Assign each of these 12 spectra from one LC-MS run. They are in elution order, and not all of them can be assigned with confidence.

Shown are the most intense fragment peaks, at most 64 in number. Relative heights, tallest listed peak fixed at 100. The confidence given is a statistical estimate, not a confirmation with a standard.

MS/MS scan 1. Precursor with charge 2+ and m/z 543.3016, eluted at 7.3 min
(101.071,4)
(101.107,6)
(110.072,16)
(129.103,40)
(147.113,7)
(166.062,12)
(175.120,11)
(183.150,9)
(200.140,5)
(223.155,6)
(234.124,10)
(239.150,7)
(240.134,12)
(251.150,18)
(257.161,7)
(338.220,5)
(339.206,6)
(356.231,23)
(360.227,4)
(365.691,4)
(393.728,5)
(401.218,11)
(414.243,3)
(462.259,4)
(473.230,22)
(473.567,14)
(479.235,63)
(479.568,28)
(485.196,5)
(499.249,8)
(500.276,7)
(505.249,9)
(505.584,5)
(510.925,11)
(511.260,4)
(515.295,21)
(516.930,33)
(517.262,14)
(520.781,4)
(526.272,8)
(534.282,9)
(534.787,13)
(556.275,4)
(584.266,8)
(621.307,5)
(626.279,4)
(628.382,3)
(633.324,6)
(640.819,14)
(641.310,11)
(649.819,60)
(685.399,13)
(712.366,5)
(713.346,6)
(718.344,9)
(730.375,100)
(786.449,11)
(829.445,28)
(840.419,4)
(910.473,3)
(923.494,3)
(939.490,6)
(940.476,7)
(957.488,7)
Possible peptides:
* KQVPGTDNVK (confidence 99%)
Monoisotopic mass: 1084.5877 Da
Residues the ladder does not order: K1-Q2, G5-D7
Peaks accounted for: y1 147.113, y3 360.227, y6 633.324, y7 730.375, y7++ 365.691, y8 829.445, b2 257.161, b3 356.231, b8 840.419, b9 939.490, y1-H2O 129.103, y7-H2O 712.366, y7-NH3 713.346, y9-NH3 940.476, b2-H2O 239.150, b2-NH3 240.134, b3-H2O 338.220, b3-NH3 339.206, a1 101.107, prec-NH3++ 534.787, internal-PGTDNV 584.266, immonium Q 101.071

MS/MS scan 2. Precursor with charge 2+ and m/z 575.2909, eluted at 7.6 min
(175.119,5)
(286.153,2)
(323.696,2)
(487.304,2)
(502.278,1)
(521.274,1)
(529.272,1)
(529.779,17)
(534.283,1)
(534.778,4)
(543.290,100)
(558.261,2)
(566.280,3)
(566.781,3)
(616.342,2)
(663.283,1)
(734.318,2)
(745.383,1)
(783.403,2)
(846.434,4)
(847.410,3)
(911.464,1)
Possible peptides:
* M[Oxidation]RTEEAIQR (confidence 99%)
Monoisotopic mass: 1148.5608 Da
Residues the ladder does not order: M1-R2
Peaks accounted for: y1 175.119, y4 487.304, y5 616.342, y6 745.383, y7 846.434, b5 663.283, b6 734.318, b7 847.410, y2-NH3 286.153, b7-CH4SO 783.403, b8-CH4SO 911.464, prec-CH4SO++ 543.290, prec-H2O++ 566.280, prec-NH3++ 566.781

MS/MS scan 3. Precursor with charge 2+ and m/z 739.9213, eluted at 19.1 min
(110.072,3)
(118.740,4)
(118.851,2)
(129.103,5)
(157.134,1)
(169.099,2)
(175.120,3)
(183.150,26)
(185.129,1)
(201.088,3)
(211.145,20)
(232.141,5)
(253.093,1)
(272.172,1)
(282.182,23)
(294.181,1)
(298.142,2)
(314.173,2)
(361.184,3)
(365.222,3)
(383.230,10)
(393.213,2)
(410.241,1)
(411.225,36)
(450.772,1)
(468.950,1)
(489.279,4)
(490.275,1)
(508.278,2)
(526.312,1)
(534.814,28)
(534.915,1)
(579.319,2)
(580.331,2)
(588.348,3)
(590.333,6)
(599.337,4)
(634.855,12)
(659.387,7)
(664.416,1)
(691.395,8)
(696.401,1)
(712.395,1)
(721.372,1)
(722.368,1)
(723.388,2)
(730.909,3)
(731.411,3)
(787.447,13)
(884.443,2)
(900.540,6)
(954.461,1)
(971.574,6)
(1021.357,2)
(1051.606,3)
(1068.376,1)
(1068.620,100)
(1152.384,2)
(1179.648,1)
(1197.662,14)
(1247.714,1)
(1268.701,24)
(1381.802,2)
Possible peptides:
* PLAEPAIQAVKEGR (confidence 99%)
Monoisotopic mass: 1477.8253 Da
Residues the ladder does not order: none
Peaks accounted for: y1 175.120, y2 232.141, y3 361.184, y4 489.279, y5 588.348, y6 659.387, y7 787.447, y8++ 450.772, y9 971.574, y10 1068.620, y10++ 534.814, y11 1197.662, y11++ 599.337, y12 1268.701, y12++ 634.855, y13++ 691.395, b2 211.145, b3 282.182, b4 411.225, b5 508.278, b6 579.319, b12 1247.714, y11-H2O 1179.648, y11-H2O++ 590.333, b4-H2O 393.213, a2 183.150, a4 383.230, prec-NH3++ 731.411, internal-LA-CO 157.134, internal-PA 169.099, internal-LA 185.129, internal-AE 201.088, internal-AEP 298.142, internal-LAE 314.173, internal-PAIQ 410.241

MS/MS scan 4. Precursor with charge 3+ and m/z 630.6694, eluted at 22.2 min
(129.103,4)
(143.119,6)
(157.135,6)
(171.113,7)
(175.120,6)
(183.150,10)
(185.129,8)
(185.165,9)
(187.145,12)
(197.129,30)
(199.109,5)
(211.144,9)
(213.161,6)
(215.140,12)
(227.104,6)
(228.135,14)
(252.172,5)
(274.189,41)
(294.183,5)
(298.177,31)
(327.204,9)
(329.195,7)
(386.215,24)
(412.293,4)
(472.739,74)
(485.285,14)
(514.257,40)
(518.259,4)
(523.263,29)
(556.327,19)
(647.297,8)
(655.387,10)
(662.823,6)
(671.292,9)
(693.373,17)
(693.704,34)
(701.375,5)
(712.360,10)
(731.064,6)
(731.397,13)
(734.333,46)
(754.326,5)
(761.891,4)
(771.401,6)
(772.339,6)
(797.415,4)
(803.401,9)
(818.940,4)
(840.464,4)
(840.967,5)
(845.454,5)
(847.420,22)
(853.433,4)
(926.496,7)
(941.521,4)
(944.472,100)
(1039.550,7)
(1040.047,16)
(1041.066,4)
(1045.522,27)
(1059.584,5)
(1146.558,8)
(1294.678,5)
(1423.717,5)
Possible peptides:
* IAVGM[Oxidation]GADVTIIDKNAER as its M+1 isotope (confidence 70%)
Peaks accounted for: y1 175.120, y7 845.454, y9 1059.584, y13++ 701.375, y15++ 803.401, b2 185.129, y8-NH3 941.521, y15-CH4SO++ 771.401, a2 157.135

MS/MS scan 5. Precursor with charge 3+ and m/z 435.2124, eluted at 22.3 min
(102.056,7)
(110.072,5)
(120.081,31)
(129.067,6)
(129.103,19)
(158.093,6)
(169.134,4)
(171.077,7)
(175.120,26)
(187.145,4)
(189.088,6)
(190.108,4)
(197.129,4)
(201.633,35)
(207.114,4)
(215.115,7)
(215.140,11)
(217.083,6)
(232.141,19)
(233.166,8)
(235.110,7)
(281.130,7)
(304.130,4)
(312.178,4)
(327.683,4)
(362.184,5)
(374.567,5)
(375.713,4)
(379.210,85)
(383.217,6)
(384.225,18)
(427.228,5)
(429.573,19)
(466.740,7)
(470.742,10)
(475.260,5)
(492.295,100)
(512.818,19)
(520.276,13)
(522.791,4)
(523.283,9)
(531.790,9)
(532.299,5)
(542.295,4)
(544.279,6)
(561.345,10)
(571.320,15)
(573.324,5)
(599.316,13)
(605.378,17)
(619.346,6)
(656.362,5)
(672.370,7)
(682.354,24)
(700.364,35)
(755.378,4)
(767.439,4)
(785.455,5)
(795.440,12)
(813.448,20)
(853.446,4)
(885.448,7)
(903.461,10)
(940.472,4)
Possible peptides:
* TDFSSFVHAHR (confidence 99%)
Monoisotopic mass: 1302.6105 Da
Residues the ladder does not order: T1-D2, S5-F6
Peaks accounted for: y1 175.120, y2 312.178, y3 383.217, y4 520.276, y5 619.346, y7 853.446, y7++ 427.228, y8 940.472, y8++ 470.742, y9++ 544.279, b2 217.083, y1-NH3 158.093, a2 189.088, immonium H 110.072, immonium F 120.081

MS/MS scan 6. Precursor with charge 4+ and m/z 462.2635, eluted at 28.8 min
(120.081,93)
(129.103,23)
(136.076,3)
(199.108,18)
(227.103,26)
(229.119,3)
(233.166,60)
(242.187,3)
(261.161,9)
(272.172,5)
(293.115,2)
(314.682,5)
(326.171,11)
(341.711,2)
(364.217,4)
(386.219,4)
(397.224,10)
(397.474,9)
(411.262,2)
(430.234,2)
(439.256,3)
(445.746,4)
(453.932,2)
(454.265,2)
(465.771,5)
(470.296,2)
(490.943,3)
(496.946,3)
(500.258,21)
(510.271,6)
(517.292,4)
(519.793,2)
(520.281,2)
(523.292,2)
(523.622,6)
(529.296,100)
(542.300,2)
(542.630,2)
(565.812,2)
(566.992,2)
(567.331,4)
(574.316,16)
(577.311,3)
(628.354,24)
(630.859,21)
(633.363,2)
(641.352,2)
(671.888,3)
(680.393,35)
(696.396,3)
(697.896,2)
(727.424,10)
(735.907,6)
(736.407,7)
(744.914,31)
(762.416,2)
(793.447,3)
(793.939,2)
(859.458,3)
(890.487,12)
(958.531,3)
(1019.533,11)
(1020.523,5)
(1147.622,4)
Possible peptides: unknown

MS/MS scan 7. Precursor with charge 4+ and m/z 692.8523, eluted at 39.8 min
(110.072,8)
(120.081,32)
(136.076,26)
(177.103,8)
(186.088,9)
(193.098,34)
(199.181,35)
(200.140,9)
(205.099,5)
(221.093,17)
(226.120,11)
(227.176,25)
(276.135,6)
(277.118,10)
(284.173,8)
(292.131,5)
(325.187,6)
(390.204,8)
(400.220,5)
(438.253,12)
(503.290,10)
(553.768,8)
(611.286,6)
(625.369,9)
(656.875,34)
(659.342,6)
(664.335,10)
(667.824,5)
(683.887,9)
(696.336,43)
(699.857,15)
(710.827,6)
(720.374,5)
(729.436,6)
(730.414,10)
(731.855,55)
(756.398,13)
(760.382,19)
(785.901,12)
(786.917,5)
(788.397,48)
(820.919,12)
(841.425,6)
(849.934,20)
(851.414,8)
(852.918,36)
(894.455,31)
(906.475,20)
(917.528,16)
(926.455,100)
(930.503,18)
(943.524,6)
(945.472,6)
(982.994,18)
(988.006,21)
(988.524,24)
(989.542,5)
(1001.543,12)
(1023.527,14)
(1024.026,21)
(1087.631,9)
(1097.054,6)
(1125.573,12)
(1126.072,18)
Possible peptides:
* GYANLGFAYLQMEK[Formyl]TDEAIEVLHK (confidence 60%)
* GYANLGFAYLQMEKT[Formyl]DEAIEVLHK (confidence 25%)
Too few site-determining ions to place the modification firmly.
Peaks accounted for for the first candidate: y2 284.173, y5 625.369, y12++ 720.374, y13++ 785.901, y14++ 849.934, y15++ 906.475, y16++ 988.006, y17++ 1023.527, y18++ 1097.054, y19++ 1125.573, y20+++ 788.397, b2 221.093, b3 292.131, y14-NH3++ 841.425, a2 193.098, internal-GFA 276.135, immonium H 110.072, immonium F 120.081, immonium Y 136.076, y17++ iso1 1024.026, y19++ iso1 1126.072

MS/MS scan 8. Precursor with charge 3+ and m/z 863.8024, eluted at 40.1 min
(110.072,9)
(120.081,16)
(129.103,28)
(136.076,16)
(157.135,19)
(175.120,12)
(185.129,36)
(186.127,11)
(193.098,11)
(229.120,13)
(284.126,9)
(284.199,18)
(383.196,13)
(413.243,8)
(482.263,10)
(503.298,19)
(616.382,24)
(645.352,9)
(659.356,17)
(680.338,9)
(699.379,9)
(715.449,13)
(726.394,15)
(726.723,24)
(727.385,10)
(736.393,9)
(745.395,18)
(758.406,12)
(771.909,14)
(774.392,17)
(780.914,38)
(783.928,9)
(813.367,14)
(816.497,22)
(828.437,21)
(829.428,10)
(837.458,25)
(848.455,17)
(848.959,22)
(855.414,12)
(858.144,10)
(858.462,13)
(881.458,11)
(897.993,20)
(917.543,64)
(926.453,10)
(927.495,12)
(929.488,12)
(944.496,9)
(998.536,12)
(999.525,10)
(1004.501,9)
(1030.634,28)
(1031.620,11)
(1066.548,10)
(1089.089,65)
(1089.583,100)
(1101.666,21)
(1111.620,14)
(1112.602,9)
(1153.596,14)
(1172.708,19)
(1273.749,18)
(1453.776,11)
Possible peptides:
* LAVEPGEVVEIDQVLAVEKD[Dehydrated]GELR (confidence 45%)
* LAVEPGEVVEIDQVLAVEKDGE[Dehydrated]LR (confidence 40%)
Too few site-determining ions to place the modification firmly.
Peaks accounted for for the first candidate: y1 175.120, y6 699.379, y7 828.437, y8 927.495, y9 998.536, y10 1111.620, y13 1453.776, y13++ 727.385, y14++ 783.928, y15++ 848.455, y16++ 897.993, y20++ 1089.089, y21++ 1153.596, b2 185.129, b3 284.199, b4 413.243, a2 157.135, internal-EPG 284.126, internal-VEPG 383.196, internal-PGEVV 482.263, y15++ iso1 848.959, y20++ iso1 1089.583

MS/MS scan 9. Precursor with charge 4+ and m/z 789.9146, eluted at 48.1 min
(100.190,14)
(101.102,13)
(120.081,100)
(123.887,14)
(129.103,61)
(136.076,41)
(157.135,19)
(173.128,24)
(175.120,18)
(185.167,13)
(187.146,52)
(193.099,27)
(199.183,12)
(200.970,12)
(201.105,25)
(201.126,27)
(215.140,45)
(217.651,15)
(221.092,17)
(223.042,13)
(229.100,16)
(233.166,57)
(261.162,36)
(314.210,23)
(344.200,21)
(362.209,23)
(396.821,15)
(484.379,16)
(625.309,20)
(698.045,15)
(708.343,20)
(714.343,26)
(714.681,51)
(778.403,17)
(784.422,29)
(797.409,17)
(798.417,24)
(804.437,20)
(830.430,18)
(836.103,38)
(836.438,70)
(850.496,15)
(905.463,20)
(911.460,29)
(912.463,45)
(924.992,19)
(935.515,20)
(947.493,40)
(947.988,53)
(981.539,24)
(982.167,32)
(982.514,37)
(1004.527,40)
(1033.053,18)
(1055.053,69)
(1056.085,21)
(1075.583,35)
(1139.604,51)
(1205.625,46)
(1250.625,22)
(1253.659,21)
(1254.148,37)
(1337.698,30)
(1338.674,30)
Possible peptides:
* GYADFIPLGASTIPLRGSEDIMWTIKFR as its M+2 isotope (confidence 90%)
Monoisotopic mass: 3153.6321 Da
Residues the ladder does not order: G1-Y2, A3-L8, G9-A10, S11-I13, P14-S18, E19-I21, W23-F27
Peaks accounted for: y1 175.120, y6 850.496, y7 981.539, y10 1338.674, y15++ 924.992, y18++ 1075.583, y20++ 1139.604, b2 221.092, a2 193.099, immonium F 120.081, immonium Y 136.076

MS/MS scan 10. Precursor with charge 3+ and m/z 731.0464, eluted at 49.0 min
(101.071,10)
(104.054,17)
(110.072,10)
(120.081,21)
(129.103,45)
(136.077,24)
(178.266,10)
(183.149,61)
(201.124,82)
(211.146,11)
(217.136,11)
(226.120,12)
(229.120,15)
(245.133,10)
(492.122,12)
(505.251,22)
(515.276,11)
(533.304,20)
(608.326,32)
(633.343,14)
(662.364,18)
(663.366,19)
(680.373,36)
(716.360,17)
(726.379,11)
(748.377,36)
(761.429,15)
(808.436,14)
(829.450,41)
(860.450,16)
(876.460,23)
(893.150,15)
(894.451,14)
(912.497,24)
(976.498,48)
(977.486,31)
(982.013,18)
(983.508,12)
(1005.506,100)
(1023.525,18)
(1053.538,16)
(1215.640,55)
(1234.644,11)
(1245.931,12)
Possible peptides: unknown

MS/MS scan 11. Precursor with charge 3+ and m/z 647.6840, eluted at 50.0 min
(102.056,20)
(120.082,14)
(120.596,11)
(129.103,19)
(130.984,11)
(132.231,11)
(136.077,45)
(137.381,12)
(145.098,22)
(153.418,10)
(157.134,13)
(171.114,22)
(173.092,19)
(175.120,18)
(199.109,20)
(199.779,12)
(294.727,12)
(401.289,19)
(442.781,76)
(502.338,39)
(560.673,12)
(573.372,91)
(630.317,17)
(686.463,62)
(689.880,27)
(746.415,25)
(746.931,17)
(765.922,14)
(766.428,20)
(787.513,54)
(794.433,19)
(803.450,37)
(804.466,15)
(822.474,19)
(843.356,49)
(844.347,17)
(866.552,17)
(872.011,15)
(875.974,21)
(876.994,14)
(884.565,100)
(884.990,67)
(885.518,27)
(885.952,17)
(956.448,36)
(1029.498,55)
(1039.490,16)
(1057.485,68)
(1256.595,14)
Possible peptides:
* ATYNLEELTPTLATLLR, carrying a sodium ion in place of a proton (+21.982 Da) at an undetermined site (confidence 90%)
Peaks accounted for: y1 175.120, y3 401.289, y4 502.338, y5 573.372, y6 686.463, y7 787.513, y8 884.565, y8++ 442.781, y12++ 689.880, y13++ 746.415, y14++ 803.450, y15++ 884.990, b2 173.092, b7 843.356, b8 956.448, b9 1057.485, y8-H2O 866.552, y14-H2O++ 794.433, y15-H2O++ 875.974, b9-H2O 1039.490, a2 145.098, a9 1029.498, internal-TP-CO 171.114, internal-TP 199.109, immonium E 102.056, immonium Y 136.077

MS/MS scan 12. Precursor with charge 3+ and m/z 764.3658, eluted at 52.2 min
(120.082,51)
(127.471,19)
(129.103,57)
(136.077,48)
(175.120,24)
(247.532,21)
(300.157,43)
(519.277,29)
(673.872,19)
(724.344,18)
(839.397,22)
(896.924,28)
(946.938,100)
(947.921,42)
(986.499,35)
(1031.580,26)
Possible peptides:
* ADLVTNMVYEFPELQGVMGR, carrying a sodium ion in place of a proton (+21.982 Da) at an undetermined site (confidence 40%)
Peaks accounted for: y1 175.120, y5 519.277, y9 986.499, y12++ 724.344, y14++ 839.397, y16++ 946.938, b3 300.157, immonium F 120.082, immonium Y 136.077

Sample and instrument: Sample organism: Desulfofundulus sp. TPOSR. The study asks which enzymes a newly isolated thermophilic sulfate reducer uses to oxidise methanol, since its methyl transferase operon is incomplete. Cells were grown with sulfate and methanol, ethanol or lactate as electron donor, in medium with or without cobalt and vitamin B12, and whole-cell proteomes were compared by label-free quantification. Sample details: strain: TPOSR (DSM 110707); genome: GCF_011393055.1; material: cells; treatment: lactate (20 mM) as electron donor; time: mid-exponential phase. For digestion, trypsin was used. Instrument = Orbitrap Exploris 480; fragmentation = HCD.